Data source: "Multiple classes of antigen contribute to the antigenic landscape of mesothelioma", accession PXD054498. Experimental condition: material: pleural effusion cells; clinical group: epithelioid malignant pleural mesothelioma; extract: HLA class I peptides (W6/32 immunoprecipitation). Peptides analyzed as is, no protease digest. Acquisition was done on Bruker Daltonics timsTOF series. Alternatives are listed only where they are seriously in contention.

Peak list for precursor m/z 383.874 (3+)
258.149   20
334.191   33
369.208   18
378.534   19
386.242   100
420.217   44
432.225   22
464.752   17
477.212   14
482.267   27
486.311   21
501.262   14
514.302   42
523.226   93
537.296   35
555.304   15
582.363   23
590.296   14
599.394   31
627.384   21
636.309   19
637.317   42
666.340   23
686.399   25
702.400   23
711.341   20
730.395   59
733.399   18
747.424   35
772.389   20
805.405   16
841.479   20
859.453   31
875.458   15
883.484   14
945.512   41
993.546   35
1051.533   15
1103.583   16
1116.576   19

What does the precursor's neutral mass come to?
Computed: 1148.600 Da. Method: (m/z − 1.00728) × 3.

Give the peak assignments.
420.217: y3 +KSW, 523.226: y4 +C, 636.309: y5 +I, 258.149: b2 +RT, 386.242: b3 +K, 514.302: b4 +Q, 627.384: b5 +I, 730.395: b6 +C, 945.512: b8 +KS, 464.752: b8-NH3²⁺, 486.311: a4, 599.394: a5, 702.400: a6, 432.225: int. ICKS

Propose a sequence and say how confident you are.
  RTKQICKSW - 99%